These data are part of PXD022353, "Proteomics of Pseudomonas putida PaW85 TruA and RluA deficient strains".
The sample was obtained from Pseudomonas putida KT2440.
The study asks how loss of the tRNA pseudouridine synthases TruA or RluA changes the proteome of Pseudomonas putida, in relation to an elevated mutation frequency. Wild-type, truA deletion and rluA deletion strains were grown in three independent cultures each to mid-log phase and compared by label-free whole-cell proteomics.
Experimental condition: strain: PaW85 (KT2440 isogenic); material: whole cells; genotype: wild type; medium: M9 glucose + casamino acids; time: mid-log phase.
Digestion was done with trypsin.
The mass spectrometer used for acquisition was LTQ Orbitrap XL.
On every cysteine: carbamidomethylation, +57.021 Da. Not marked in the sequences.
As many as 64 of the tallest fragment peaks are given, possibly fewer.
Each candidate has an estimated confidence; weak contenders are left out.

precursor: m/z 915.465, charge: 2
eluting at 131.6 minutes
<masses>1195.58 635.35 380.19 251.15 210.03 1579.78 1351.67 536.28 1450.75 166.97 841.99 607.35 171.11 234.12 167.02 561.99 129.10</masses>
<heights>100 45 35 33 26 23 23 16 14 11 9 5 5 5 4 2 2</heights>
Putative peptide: LHEVGVPTM[+15.9949]TAVAFGER 45%; or LHEVGVPTMTAVAYGER 45%
The evidence is split between these peptides.
Measured neutral mass: 1828.915 Da
Fragment matches (top candidate):
* 171.11 = internal-AV
* 251.15 = b2
* 380.19 = b3
* 536.28 = b5
* 635.35 = b6
* 1195.58 = y11
* 1351.67 = y13
* 1579.78 = y15